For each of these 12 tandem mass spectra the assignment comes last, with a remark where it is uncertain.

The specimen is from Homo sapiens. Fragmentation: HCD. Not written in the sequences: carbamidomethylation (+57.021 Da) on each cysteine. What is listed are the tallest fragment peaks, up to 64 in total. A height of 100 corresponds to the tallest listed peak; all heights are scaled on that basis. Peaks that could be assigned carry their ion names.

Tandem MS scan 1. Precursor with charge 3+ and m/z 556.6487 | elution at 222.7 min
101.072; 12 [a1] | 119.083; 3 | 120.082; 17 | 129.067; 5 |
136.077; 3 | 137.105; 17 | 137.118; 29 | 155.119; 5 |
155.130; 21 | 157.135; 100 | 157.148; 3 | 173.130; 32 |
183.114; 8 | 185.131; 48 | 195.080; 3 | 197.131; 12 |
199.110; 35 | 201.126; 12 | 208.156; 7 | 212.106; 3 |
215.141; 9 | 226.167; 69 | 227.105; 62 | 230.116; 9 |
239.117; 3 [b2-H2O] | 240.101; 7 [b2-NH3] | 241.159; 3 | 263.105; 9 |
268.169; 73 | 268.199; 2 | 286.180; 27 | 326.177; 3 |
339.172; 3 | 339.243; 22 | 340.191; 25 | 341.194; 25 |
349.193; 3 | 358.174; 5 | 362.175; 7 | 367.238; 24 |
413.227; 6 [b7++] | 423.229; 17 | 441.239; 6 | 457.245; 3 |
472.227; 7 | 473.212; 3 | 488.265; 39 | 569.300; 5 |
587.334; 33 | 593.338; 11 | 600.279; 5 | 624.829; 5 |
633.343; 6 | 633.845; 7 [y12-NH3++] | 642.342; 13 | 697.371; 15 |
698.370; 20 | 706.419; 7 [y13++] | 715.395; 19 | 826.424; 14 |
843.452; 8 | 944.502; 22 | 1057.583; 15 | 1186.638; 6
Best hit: QQKPELTAGEKGLIR, 60%

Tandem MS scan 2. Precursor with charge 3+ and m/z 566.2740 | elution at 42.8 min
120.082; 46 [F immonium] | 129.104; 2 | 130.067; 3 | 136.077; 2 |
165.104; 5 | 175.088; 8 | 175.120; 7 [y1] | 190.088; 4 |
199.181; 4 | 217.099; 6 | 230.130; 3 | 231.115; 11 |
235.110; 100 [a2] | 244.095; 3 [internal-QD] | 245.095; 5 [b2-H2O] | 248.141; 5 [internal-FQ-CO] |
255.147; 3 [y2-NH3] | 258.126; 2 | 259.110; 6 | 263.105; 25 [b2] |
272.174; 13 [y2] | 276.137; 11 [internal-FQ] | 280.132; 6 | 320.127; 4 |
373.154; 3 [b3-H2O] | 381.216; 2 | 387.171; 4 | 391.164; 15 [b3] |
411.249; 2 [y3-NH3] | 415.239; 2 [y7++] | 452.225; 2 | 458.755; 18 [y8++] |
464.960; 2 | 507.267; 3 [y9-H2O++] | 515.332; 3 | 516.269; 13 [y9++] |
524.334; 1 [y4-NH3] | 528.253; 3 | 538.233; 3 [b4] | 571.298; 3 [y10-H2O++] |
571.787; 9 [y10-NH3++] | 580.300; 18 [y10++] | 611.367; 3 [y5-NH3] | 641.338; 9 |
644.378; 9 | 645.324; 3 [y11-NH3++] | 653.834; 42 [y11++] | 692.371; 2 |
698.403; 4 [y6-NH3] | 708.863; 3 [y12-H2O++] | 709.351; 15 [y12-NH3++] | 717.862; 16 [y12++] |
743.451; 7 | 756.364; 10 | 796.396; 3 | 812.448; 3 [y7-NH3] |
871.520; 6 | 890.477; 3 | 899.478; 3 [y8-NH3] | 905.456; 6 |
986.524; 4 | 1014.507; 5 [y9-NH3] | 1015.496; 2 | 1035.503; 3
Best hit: DFQFQDSNSSLRPR, 99%
Matched intensity: 73% | Bond coverage: 8 of 13

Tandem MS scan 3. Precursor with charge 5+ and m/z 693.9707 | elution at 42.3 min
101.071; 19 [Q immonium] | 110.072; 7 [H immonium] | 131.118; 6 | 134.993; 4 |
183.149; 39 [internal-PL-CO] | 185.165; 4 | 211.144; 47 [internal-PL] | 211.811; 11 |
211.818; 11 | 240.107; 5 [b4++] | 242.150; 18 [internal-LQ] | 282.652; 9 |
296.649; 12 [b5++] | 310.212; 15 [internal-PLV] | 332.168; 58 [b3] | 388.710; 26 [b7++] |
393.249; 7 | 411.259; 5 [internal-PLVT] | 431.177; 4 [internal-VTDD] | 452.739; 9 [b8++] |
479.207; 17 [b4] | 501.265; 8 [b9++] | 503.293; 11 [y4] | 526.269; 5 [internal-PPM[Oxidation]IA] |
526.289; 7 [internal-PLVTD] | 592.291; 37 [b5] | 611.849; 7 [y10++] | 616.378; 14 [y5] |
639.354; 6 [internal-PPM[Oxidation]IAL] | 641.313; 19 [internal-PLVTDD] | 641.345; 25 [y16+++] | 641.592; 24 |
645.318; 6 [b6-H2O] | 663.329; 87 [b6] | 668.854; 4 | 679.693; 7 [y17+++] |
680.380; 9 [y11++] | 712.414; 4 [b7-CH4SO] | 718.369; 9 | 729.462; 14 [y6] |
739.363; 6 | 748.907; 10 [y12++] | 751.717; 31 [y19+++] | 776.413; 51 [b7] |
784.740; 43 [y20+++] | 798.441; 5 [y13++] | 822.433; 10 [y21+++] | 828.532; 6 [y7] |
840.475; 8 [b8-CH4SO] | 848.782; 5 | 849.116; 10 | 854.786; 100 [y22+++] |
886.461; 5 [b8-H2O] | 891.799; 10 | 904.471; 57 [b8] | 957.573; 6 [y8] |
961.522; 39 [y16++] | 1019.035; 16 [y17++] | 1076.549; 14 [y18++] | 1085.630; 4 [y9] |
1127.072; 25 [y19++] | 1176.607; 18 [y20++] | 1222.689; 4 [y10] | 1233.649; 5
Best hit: HPPM[Oxidation]IALQPLVTDDPTQVHHHQEVILVQTR, 99%
Matched intensity: 89% | Bond coverage: 22 of 29

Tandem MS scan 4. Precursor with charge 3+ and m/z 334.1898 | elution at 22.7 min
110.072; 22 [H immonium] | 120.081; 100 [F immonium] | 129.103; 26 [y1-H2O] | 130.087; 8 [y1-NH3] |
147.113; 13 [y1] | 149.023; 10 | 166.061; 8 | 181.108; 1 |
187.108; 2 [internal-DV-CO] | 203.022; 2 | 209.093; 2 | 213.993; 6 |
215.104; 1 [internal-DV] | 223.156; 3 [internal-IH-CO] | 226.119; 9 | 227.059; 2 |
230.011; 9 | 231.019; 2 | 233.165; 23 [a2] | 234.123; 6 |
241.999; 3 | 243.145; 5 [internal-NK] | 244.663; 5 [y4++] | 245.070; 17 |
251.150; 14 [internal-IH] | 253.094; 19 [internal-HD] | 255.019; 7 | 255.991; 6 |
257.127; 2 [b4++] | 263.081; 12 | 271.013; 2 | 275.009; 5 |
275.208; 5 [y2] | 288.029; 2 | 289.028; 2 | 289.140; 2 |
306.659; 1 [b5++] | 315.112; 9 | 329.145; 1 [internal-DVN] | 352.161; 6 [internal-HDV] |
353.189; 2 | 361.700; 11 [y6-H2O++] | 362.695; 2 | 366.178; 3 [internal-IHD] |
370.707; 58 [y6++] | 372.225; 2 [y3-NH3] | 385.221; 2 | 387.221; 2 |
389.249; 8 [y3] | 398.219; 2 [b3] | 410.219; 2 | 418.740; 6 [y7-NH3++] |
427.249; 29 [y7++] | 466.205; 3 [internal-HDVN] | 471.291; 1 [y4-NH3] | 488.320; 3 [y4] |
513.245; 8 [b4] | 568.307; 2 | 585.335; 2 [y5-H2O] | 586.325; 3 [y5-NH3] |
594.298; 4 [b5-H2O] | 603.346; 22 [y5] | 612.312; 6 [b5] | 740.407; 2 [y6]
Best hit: FIHDVNKK, 99%
Matched intensity: 76% | Bond coverage: 7 of 7

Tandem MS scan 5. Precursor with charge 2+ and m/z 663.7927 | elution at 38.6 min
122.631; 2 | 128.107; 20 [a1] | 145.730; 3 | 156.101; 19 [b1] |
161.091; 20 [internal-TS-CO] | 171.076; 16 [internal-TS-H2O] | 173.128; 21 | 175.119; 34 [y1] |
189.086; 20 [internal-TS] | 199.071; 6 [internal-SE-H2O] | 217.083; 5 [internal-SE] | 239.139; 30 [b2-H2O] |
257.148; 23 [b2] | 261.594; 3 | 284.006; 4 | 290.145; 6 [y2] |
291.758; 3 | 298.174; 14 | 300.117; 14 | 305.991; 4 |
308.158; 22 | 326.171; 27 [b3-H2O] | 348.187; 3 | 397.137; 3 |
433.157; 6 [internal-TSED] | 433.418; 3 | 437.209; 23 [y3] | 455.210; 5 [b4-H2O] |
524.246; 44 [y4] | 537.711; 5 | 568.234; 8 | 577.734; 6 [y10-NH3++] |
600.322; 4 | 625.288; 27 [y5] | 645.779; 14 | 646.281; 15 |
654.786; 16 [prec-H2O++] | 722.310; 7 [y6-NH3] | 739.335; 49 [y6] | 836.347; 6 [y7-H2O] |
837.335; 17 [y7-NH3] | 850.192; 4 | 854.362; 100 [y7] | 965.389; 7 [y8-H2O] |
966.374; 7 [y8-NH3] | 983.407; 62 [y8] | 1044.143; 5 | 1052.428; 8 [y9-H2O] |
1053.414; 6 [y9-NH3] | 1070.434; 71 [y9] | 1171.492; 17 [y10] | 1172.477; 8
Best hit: [Acetyl]-LTSEDNTSFDR, 99%
Matched intensity: 81% | Bond coverage: 10 of 10

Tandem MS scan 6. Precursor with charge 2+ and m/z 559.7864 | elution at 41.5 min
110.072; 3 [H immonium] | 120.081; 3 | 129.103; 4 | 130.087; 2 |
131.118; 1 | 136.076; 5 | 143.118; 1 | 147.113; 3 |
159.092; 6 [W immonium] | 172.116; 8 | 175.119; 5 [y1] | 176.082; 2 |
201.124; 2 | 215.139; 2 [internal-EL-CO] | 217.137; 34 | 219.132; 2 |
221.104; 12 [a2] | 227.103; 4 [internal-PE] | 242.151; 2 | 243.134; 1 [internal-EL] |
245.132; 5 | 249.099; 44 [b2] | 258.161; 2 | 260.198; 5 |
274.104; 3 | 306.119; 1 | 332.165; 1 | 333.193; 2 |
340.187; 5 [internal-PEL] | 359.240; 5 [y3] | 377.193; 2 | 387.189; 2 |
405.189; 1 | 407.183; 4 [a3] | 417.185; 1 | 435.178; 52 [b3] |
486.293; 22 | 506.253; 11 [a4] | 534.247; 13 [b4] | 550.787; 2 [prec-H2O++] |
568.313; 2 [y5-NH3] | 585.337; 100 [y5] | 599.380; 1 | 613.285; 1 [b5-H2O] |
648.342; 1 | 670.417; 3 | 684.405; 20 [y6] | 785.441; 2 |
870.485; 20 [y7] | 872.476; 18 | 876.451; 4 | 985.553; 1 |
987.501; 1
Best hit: [Gln->pyro-Glu]-QHWVPELAR, 95%
Matched intensity: 68% | Bond coverage: 5 of 8

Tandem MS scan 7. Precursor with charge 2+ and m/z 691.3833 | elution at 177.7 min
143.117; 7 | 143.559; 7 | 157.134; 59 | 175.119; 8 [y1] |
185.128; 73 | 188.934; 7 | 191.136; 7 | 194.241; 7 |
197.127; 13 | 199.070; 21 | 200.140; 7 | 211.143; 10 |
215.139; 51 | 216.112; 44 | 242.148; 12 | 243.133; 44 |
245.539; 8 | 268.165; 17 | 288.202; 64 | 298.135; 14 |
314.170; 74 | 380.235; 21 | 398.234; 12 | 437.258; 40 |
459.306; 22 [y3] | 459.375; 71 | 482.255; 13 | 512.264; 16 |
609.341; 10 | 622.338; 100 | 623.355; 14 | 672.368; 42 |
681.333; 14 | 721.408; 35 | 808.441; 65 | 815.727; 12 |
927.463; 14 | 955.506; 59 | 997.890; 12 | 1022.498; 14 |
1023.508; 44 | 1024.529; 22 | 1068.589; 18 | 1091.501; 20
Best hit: [Carbamyl]-RNLFWYKRR, 90%
Matched intensity: 2% | Bond coverage: 2 of 8

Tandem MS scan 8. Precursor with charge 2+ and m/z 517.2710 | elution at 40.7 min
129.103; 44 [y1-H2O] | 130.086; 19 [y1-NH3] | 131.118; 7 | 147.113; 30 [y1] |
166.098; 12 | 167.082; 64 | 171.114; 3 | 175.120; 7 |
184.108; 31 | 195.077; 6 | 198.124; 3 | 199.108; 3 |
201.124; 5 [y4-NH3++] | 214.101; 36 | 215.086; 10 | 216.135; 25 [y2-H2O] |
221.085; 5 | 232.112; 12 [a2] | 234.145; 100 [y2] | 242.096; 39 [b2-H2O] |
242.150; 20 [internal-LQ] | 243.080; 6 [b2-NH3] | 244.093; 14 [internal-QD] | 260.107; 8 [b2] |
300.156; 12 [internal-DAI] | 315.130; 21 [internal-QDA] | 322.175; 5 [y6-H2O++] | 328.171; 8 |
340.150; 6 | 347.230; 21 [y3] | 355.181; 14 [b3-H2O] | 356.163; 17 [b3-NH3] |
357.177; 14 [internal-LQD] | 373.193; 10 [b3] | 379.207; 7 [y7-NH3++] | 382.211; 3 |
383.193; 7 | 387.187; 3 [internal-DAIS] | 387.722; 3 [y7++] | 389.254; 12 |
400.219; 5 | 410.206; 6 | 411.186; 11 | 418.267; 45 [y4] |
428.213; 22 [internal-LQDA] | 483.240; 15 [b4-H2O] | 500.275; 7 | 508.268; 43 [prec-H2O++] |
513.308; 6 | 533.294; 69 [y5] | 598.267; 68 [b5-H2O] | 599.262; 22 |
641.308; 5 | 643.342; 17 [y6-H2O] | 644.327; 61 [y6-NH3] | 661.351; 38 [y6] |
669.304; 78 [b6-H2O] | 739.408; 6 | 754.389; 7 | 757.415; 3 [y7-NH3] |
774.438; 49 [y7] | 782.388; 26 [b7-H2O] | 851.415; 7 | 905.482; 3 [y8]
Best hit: QMLQDAISK, 99%
Matched intensity: 76% | Bond coverage: 8 of 8

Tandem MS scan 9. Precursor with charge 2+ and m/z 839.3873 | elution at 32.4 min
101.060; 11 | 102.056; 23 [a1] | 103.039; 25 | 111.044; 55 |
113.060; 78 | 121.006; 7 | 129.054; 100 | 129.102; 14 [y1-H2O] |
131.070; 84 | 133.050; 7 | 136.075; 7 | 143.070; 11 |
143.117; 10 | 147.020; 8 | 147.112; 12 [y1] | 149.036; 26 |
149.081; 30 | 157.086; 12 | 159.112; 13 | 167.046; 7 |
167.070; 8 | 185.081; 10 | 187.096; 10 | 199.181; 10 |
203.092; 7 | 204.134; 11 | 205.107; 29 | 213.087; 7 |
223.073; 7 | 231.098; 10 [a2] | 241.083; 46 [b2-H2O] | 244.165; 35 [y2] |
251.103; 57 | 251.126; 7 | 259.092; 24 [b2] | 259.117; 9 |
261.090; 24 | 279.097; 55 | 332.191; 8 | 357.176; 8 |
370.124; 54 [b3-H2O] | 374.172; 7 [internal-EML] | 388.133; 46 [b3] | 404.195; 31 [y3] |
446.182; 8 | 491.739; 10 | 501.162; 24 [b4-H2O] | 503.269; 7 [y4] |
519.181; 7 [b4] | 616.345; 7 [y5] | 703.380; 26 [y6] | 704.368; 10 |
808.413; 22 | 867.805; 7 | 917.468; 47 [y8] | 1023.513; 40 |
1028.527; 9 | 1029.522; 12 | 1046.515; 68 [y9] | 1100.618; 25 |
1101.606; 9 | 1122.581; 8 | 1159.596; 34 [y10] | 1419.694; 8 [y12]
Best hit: EEEMLEN[Deamidated]VSLVCPK, 99%
Matched intensity: 37% | Bond coverage: 11 of 13

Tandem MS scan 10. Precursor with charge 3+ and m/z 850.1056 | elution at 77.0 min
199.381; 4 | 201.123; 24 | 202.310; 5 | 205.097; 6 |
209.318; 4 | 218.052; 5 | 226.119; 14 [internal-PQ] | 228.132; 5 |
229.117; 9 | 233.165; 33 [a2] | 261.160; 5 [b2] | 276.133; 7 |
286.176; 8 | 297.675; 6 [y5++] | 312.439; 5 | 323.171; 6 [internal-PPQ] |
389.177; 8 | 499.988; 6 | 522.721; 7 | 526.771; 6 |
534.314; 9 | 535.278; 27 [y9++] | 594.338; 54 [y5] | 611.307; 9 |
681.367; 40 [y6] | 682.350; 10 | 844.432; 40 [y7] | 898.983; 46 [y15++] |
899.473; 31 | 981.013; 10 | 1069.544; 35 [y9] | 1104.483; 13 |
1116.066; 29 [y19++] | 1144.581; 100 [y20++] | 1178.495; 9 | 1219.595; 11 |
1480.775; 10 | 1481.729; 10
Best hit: FLGPSSYPRPLTYPQYSPPQPR, 90%
Matched intensity: 65% | Bond coverage: 7 of 21

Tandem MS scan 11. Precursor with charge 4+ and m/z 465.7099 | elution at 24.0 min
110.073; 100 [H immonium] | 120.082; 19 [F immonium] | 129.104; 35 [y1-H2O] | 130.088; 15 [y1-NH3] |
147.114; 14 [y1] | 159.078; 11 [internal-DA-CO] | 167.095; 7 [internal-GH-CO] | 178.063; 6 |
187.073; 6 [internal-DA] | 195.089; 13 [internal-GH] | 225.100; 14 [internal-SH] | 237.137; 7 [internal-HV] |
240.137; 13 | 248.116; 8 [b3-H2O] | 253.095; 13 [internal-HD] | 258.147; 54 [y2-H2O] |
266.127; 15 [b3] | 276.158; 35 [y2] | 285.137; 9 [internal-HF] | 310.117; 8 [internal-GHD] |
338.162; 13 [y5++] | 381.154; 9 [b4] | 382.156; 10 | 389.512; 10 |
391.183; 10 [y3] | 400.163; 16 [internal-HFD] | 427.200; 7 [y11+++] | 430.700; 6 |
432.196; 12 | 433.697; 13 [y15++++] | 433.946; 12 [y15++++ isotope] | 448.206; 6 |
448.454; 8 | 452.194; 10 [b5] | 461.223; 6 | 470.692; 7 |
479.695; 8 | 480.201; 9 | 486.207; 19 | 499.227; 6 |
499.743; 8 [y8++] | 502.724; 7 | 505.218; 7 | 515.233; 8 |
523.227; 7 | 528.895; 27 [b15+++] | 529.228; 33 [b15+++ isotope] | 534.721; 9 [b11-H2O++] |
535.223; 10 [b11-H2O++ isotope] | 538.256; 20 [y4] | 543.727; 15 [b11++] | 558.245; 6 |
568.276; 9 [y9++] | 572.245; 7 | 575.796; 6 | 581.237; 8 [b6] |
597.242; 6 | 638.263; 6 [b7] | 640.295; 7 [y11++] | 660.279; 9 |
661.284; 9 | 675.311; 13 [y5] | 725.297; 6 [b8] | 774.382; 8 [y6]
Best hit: AGHDAEGSHSHVHFDEK, 99%
Matched intensity: 77% | Bond coverage: 14 of 16

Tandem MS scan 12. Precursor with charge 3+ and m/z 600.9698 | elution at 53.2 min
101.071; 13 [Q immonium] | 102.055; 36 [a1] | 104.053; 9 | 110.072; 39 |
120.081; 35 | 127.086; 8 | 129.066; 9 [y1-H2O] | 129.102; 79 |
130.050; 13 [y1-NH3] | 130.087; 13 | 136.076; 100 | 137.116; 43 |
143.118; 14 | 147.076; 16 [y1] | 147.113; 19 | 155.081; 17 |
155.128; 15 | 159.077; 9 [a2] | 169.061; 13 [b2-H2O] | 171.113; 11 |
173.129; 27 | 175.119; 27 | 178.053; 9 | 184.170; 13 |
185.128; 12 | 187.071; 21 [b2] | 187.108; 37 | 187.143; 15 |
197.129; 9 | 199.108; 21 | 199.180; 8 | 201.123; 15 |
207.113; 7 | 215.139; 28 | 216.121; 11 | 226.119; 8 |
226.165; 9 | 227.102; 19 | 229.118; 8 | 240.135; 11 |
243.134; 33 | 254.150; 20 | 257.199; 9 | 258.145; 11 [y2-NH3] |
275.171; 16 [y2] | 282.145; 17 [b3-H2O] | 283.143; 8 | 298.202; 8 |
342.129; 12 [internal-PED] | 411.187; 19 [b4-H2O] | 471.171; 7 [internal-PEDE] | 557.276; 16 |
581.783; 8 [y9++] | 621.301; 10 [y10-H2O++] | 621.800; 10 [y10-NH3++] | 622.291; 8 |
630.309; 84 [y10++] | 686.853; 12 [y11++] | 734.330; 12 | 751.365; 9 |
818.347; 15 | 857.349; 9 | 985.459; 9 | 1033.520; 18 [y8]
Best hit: EGLELPEDEEEKKKQ, 99%
Matched intensity: 29% | Bond coverage: 7 of 14